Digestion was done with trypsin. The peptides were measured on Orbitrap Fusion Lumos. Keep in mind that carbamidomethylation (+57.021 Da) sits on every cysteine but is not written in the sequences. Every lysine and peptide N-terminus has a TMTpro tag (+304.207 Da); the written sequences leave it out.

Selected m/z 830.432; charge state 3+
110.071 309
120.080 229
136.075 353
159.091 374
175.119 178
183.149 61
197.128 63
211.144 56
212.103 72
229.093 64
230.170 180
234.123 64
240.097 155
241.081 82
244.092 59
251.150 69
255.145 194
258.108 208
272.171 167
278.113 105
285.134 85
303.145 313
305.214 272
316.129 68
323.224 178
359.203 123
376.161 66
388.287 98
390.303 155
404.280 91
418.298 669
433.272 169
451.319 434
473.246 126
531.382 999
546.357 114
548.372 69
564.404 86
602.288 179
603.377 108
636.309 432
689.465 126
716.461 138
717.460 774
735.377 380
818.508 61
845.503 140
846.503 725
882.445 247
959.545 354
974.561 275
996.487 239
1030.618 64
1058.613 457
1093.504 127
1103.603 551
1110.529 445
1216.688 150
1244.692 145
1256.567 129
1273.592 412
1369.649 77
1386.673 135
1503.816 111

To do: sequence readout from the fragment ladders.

At charge 3+, a precursor m/z of 830.432 gives a neutral mass of 2488.274 Da.

The y series is read from the C-terminus and starts from water plus a proton (19.018):
y1 175.119: +156.101 = R
y2 272.171: +97.052 = P
y3 359.203: +87.032 = S
y4 473.246: +114.043 = N
y5 636.309: +163.063 = Y
y6 735.377: +99.068 = V
y7 882.445: +147.068 = F
y8 996.487: +114.042 = N
y9 1110.529: +114.042 = N
y10 1273.592: +163.063 = Y
y11 1386.673: +113.081 = L/I
Gap from the last y ion to MH+: 1102.61 = a gap, not read here

The b-ion series, read from the N-terminus, with a start of 1.007 (one proton):
b1 418.298: +417.291 = L/I with the terminal +304.21
b2 531.382: +113.084 = L/I
b3 717.460: +186.078 = W
b4 846.503: +129.043 = E
b5 974.561: +128.058 = Q
b6 1103.603: +129.042 = E
b7 1216.688: +113.085 = L/I

The peptide that matches is LLWEQELYNNFVYNSPR, with a calculated mass of 2488.271 Da. The steps do not tell L from I, so the letters chosen there are not shown by the ladders.

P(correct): 0.99
Interpreted peaks: 120.080 Imm-F | 136.075 Imm-Y | 159.091 Imm-W | 175.119 y(1) | 229.093 int(NN) | 240.097 int(EQ-H2O) | 255.145 y(2)-NH3 | 258.108 int(EQ) | 272.171 y(2) | 278.113 int(YN) | 305.214 tag ion | 316.129 int(WE) | 359.203 y(3) | 376.161 int(NNF) | 390.303 a(1) | 418.298 b(1) | 473.246 y(4) | 531.382 b(2) | 636.309 y(5) | 689.465 a(3) | 717.460 b(3) | 735.377 y(6) | 818.508 a(4) | 846.503 b(4) | 882.445 y(7) | 974.561 b(5) | 996.487 y(8) | 1093.504 y(9)-NH3 | 1103.603 b(6) | 1110.529 y(9) | 1216.688 b(7) | 1256.567 y(10)-NH3 | 1273.592 y(10) | 1369.649 y(11)-NH3 | 1386.673 y(11)